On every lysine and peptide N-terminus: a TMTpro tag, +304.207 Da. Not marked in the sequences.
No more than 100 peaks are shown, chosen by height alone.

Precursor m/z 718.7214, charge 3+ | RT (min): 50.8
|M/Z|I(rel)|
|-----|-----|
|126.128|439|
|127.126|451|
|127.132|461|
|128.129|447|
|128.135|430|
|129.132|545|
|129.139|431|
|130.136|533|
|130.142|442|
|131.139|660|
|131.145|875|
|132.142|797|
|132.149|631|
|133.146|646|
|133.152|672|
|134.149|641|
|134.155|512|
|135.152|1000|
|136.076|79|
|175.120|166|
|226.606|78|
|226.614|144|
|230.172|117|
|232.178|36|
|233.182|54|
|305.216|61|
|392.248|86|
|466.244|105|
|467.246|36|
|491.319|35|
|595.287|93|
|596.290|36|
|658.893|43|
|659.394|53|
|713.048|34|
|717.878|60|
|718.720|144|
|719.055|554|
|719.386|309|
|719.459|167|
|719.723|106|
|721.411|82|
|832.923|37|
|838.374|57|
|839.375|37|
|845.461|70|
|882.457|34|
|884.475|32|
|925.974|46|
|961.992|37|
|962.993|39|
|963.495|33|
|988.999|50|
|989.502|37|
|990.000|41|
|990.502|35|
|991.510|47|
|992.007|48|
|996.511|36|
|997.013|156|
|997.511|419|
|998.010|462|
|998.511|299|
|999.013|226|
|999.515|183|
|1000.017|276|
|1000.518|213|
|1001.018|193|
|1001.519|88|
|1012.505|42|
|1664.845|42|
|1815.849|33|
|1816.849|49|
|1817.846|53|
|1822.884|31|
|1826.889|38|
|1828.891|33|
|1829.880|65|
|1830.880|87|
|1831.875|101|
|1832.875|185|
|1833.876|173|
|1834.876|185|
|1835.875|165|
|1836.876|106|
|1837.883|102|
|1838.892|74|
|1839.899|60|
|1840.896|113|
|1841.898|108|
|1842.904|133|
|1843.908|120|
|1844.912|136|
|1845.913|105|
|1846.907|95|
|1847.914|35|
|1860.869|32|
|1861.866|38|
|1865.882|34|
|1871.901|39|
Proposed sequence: SVTEYKNEEYQR
How sure: 99%
PTMs: only the fixed ones; Elemental formula: C82[13C]14H150N20[15N]4O31; Share of listed intensity explained: 62%; Cleavages seen: 8 of 11; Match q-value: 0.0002; Protein: YTH domain-containing protein 1 (Ythdc1, E9Q5K9); Position in protein: 91-102; Species: Mus musculus; Measured neutral mass: 2153.142 Da; Stretches of unproven order: T3-E4, N7-E8, Y10-Q11
Peak annotations: 135.15: reporter; 131.15: reporter; 132.14: reporter; 133.15: reporter; 131.14: reporter; 133.15: reporter; 134.15: reporter; 132.15: reporter; 129.13: reporter; 130.14: reporter; 134.16: reporter; 127.13: reporter; 127.13: reporter; 128.13: reporter; 130.14: reporter; 126.13: reporter; 129.14: reporter; 128.14: reporter; 175.12: y1+; 718.72: parent+++; 466.24: y3+; 595.29: y4+; 392.25: b1+; 721.41: b4+; 136.08: Y immonium; 305.22: intact tag; 838.37: y6+; 659.39: b6++ isotope; 658.89: b6++; 839.38: y6+ isotope; 467.25: y3+ isotope; 596.29: y4+ isotope; 491.32: b2+; 713.05: parent-NH3+++; 884.48: b5+

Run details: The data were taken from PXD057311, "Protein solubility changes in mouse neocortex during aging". Sampled organism(s): Mus musculus. The proteins had been digested by trypsin. Recorded with HCD fragmentation (instrument: Orbitrap Exploris 480).